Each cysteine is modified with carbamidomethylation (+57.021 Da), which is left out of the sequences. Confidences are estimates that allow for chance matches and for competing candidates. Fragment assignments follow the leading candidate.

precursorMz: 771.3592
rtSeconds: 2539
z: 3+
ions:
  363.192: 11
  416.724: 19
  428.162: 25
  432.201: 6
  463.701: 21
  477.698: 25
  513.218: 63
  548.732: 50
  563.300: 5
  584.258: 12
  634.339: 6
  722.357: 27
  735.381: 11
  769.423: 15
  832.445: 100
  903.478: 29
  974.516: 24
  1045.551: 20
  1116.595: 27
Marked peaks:
  832.45 y8
  903.48 y9
  1116.60 y12
  974.52 y10
  1045.55 y11
  416.72 y8²⁺
  735.38 y7
  363.19 y3
  634.34 y6
  563.30 y5
Proposed peptide: [Acetyl]-AEPPS[Phospho]PVHCVAAAAPTATVSEK
ID confidence: 0.90
Next best: nothing close
Precursor mass error: +0.1 ppm; Bond coverage: 9 of 21

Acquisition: The sample material stems from Homo sapiens. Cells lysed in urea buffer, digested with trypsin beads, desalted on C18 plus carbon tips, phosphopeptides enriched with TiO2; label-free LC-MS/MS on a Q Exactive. Sample details: strain: P31/FUJ; material: acute myeloid leukaemia cell line cells; health: acute myeloid leukaemia; treatment: cytarabine; dose: 2 µM; time: 6 h; extract: phosphopeptide enrichment (TiO2). Proteolysis was carried out with trypsin. Recorded on Q Exactive.